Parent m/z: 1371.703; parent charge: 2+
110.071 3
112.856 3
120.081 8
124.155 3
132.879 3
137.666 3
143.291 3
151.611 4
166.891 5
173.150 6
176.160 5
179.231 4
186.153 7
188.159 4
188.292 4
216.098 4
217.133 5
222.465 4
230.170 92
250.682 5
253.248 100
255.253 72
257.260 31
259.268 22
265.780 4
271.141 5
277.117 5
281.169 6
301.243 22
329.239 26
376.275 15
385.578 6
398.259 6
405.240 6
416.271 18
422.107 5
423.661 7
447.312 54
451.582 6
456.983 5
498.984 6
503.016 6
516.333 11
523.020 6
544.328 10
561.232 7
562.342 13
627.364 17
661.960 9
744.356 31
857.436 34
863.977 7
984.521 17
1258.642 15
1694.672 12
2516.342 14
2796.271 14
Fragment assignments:
- y1, 376.275
- y2, 447.312
- y3, 562.342
- b1, 329.239
- b2, 416.271
- b3, 544.328
- b2-18, 398.259
- b4-64, 627.364
- b7-64, 984.521
- a1, 301.243
- a3, 516.333
- imm(F), 120.081
- whole tag, 230.170
First choice: [+229.1629]-VSQM[+15.9949]IEDFEPFEGEALLDAK[+229.1629] [90%]
Chemical formula: C117[13C]8H194N24[15N]2O40S; Calculated monoisotopic mass: 2741.3875 Da; Share of listed intensity explained: 37%; Precursor neutral mass: 2741.391 Da; Residues the ladder does not order: M4-L17

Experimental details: Taxonomy: Lathyrus oleraceus subsp. oleraceus. The sample: material: seed protein isolate. enzyme=trypsin. The measurements were made on Q Exactive.